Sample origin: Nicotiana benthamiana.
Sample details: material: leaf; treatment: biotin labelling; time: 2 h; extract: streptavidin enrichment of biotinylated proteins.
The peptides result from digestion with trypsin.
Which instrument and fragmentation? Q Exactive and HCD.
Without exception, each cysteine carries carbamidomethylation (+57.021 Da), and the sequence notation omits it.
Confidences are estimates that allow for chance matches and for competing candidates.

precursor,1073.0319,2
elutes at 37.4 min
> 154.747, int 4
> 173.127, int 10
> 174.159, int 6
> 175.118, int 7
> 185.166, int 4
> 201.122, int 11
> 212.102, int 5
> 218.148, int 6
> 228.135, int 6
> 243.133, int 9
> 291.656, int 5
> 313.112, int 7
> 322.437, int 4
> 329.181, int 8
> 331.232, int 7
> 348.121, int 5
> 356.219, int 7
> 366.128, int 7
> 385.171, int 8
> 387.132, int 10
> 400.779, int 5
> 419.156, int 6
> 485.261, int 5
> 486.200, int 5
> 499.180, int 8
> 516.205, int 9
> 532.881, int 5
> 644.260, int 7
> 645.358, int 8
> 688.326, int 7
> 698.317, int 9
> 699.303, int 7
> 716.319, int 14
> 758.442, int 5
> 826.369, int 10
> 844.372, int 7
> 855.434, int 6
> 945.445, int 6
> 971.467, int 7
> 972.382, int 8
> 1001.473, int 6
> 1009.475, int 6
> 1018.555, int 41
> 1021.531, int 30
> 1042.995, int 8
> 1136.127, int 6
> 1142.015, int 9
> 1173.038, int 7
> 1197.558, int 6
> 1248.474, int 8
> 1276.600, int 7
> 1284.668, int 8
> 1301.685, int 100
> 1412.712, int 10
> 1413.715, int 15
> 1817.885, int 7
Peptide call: TVQSDNAQPWPYLNEALAK [confident, 99%]
Formula: C96H145N25O31; Monoisotopic mass: 2144.0538 Da; Matched intensity: 52%; Backbone bonds with an ion: 9 of 18; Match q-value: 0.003; Neutral mass: 2144.049 Da; Order taken from the database: T1-V2, S4-A7, P9-W10, P11-Y12, N14-A16, A18-K19
Identified fragments:
173.127 → a_2
201.122 → b_2
218.148 → y_2
228.135 → int(VQ)
329.181 → b_3
331.232 → y_3
645.358 → y_6
688.326 → a_7
698.317 → b_7-18
699.303 → b_7-17
716.319 → b_7
758.442 → y_7
826.369 → b_8-18
844.372 → b_8
1018.555 → y_9
1284.668 → y_11-17
1301.685 → y_11
1412.712 → y_12-17
1413.715 → y_12-17 M+1